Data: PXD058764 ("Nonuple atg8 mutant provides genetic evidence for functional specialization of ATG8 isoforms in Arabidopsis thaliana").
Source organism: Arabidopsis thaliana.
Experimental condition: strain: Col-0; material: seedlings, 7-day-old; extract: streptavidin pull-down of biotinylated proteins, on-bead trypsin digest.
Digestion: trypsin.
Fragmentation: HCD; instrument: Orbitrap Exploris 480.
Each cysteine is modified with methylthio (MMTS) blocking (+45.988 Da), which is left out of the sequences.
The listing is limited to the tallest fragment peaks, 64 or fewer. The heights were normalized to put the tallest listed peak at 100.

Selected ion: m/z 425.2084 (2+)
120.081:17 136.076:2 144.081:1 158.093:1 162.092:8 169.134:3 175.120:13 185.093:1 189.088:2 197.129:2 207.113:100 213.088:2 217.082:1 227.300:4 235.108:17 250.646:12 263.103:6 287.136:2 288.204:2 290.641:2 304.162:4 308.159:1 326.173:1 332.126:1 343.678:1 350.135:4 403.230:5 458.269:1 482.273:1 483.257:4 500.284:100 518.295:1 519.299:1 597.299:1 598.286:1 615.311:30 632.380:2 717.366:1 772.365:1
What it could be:
* SFDPVER (near certain)
PTMs: none
Elemental formula: C37H56N10O13
Error: -0.7 ppm
Matched intensity: 91%
Cleavages seen: 5 of 6
Order not shown by the fragments: S1-F2
Assigned peaks: 120.081 Imm-F | 158.093 y1-NH3 | 169.134 int PV-CO | 175.120 y1 | 185.093 int DP-CO | 197.129 int PV | 207.113 a2 | 213.088 int DP | 235.108 b2 | 250.646 y4++ | 263.103 int FD | 287.136 y2-NH3 | 304.162 y2 | 308.159 y5++ | 326.173 int PVE | 332.126 b3-H2O | 350.135 b3 | 403.230 y3 | 482.273 y4-H2O | 483.257 y4-NH3 | 500.284 y4 | 597.299 y5-H2O | 598.286 y5-NH3 | 615.311 y5